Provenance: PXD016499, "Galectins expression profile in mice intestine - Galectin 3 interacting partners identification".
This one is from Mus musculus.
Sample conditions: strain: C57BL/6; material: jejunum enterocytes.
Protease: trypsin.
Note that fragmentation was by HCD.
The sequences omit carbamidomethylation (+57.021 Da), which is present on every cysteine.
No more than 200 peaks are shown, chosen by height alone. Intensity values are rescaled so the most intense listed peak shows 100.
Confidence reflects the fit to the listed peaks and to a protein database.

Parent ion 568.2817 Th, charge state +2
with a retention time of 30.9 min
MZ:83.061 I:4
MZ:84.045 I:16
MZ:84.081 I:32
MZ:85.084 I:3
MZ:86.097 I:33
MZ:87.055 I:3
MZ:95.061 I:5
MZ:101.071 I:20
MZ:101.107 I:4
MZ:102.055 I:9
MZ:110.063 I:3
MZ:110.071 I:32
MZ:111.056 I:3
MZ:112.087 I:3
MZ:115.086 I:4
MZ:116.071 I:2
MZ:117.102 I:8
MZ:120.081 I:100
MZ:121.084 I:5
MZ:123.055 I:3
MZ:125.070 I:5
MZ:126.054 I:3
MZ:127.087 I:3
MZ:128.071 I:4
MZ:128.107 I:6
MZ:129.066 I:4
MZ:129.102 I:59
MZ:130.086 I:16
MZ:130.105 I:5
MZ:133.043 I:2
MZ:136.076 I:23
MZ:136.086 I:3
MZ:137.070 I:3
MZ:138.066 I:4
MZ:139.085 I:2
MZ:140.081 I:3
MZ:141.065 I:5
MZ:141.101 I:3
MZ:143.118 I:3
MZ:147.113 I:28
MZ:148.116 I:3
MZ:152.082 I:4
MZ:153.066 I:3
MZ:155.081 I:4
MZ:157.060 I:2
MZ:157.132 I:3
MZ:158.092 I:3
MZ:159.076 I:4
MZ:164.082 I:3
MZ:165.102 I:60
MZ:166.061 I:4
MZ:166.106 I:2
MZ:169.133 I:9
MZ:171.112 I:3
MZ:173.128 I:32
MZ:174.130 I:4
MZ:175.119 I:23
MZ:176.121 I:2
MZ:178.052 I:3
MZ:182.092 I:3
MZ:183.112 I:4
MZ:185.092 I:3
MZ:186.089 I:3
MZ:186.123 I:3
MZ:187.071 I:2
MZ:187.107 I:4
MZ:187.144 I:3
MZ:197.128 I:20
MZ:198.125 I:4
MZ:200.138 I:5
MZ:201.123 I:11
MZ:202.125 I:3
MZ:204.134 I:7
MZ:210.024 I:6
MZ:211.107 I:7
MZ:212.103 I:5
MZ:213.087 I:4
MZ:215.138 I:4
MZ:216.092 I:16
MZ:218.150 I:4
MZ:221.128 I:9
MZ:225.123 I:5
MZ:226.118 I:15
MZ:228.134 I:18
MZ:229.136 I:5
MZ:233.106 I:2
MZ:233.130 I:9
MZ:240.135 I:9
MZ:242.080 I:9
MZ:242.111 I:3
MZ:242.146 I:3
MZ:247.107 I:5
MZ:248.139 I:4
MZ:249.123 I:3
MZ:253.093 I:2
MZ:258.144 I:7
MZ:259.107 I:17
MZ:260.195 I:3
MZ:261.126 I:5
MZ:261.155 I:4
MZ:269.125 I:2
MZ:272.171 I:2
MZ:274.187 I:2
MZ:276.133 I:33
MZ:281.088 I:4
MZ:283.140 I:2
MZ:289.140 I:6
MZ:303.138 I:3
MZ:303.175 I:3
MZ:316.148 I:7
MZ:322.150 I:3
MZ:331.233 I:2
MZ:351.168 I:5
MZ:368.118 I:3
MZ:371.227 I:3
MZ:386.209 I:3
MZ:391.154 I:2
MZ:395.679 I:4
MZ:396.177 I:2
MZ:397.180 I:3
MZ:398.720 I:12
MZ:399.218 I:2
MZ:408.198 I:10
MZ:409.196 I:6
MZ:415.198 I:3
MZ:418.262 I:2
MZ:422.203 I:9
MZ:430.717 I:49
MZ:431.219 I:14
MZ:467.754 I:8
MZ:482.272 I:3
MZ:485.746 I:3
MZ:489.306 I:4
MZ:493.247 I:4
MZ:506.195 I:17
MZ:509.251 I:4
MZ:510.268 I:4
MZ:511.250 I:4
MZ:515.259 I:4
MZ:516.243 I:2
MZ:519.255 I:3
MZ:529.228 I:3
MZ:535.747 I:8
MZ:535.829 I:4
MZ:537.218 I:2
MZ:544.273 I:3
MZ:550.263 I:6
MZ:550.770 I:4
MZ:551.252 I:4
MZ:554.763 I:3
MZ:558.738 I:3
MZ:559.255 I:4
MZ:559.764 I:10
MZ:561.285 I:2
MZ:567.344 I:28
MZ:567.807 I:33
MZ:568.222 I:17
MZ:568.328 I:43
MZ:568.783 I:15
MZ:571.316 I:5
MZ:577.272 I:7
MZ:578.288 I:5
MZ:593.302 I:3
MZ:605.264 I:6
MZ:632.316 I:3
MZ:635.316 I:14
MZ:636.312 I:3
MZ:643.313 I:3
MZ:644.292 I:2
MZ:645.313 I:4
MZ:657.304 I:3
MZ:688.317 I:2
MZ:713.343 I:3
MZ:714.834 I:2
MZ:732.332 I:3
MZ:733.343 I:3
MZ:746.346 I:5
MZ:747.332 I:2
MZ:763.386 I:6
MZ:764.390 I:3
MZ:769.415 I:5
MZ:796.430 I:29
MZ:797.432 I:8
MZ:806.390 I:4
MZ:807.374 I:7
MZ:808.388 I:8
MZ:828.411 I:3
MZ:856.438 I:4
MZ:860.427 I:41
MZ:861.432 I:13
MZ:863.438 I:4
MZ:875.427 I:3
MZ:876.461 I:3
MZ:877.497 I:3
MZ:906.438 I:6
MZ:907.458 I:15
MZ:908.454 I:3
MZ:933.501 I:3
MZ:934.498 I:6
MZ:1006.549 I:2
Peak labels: 84.045 Q-NH3 immonium | 84.081 K-NH3 immonium | 85.084 K-NH3 immonium isotope | 86.097 L/I immonium | 87.055 N immonium | 101.071 Q immonium | 101.107 K immonium | 120.081 F immonium | 121.084 F immonium isotope | 129.102 y1-H2O+ | 130.086 y1-NH3+ | 130.105 y1-H2O+ isotope | 147.113 y1+ | 148.116 y1+ isotope | 186.123 y2-H2O+ | 187.107 y2-NH3+ | 204.134 y2+ | 248.139 a2+ | 259.107 b2-NH3+ | 276.133 b2+ | 283.140 int. PQG | 351.168 y3+ | 397.180 int. PQGN | 398.720 y8-CH4SO++ | 399.218 y8-CH4SO++ isotope | 422.203 y8-NH3++ | 430.717 y8++ | 431.219 y8++ isotope | 510.268 int. PQGNI | 559.764 p-NH3++ | 571.316 y6-CH4SO+ | 635.316 y6+ | 657.304 int. PQGNIM(+15.99) | 746.346 y7-NH3+ | 796.430 y8-CH4SO+ | 797.432 y8-CH4SO+ isotope | 860.427 y8+ | 861.432 y8+ isotope
Best match: FQPQGNIM(+15.99)GK
Match probability: 0.99
Modified residues: oxidation on M8 | Chemical formula: C49H78N14O15S | Theoretical neutral mass: 1134.5492 Da | Backbone bonds with an ion: 5 of 9 | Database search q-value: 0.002 | Residues whose order the peaks leave open: F1-Q2, P3-Q4, G5-I7